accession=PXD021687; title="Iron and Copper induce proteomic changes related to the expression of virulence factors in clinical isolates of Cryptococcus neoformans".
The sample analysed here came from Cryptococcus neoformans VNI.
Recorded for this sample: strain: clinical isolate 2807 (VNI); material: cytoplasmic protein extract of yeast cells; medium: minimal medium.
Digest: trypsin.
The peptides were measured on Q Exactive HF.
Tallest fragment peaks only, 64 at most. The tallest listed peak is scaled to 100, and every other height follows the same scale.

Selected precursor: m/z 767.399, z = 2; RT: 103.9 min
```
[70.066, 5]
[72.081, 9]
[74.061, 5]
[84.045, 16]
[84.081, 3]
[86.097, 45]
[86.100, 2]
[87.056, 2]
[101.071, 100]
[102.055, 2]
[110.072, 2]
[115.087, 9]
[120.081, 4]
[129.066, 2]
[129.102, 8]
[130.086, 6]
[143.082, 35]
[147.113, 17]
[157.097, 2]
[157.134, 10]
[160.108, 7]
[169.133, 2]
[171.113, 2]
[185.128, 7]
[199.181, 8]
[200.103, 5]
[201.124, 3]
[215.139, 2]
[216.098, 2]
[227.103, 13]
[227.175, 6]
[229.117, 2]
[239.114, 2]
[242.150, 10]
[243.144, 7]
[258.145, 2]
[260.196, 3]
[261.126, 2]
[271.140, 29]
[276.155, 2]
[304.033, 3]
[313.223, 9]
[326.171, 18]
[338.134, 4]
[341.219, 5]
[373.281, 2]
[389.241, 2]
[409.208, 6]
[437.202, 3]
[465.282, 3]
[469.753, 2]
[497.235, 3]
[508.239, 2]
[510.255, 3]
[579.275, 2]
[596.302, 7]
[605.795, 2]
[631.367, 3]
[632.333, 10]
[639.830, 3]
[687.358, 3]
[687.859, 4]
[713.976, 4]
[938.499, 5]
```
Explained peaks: 147.11 y1 +K | 510.26 y4 +ESF | 938.50 y8 | 469.75 y8++ | 632.33 y11++ +PEV | 143.08 b2 +AA | 271.14 b3 +Q | 497.24 b5 +PE | 596.30 b6 +V | 129.10 y1-H2O | 130.09 y1-NH3 | 687.36 y12-H2O++ | 579.28 b6-NH3 | 115.09 a2 | 243.14 a3 | 200.10 internal AQ | 201.12 internal EV-CO | 227.10 internal PE | 229.12 internal EV | 326.17 internal PEV | 70.07 Imm-P | 72.08 Imm-V | 84.05 Imm-E-H2O | 84.08 Imm-K-NH3 | 86.10 Imm-L/I | 101.07 Imm-Q | 102.06 Imm-E | 120.08 Imm-F | 687.86 y12-H2O++ isotope
Assignment: AAQPEVPAFIESFK
Probability: 0.35
Observed mass: 1532.783 Da